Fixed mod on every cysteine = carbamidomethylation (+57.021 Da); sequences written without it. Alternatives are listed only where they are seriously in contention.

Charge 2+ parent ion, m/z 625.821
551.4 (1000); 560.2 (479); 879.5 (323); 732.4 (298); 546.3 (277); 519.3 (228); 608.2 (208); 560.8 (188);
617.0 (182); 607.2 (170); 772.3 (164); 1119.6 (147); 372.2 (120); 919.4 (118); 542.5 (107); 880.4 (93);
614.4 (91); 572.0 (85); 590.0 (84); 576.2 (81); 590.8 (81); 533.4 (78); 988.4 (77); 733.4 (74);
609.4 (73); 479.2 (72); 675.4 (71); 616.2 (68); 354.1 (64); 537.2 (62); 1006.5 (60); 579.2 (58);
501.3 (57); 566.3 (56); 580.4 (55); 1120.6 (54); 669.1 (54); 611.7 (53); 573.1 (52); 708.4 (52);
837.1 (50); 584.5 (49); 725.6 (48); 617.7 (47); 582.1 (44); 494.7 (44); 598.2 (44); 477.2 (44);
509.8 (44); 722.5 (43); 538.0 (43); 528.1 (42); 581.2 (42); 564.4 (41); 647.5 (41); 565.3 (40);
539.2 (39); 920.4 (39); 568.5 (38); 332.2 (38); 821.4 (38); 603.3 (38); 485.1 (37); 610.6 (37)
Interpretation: EEIFGPVM[Oxidation]SIL - 0.99
Mods: oxidation on M8
Explained intensity: 35%
Bonds covered: 7 of 10
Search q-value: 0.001
From protein: Betaine aldehyde dehydrogenase (betB, Q7AH91)
Position in protein: 386-396
Measured neutral mass: 1249.627 Da
Termini: one end was not made by the enzyme
Residues whose order the peaks leave open: E1-I3, P6-V7
Labelled peaks: 332.2 (y(3)), 479.2 (y(4)), 675.4 (y(6)), 732.4 (y(7)), 879.5 (y(8)), 372.2 (b(3)), 519.3 (b(4)), 576.2 (b(5)), 772.3 (b(7)), 919.4 (b(8)), 1006.5 (b(9)), 1119.6 (b(10)), 354.1 (b(3)-18), 501.3 (b(4)-18), 988.4 (b(9)-18), 617.0 (p-18^2), 733.4 (y(7)+i), 880.4 (y(8)+i), 920.4 (b(8)+i), 1120.6 (b(10)+i)

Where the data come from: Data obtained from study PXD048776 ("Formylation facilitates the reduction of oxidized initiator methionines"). In terms of species, the sample is from Escherichia coli. In vitro reduction of oxidized formylated substrate by MsrA or MsrB; peptides analysed on a 30 cm C18 nanoLC column with an Easy nLC-1200 coupled to an Orbitrap Fusion Lumos, positive mode, data-dependent acquisition with CID ion-trap MS2. Sample details: method: C18 nanoLC, Orbitrap Fusion Lumos, positive mode, DDA CID. Enzyme: trypsin. How were the ions fragmented? By CID. Low-resolution MS/MS; allow 0.5 m/z on fragment masses.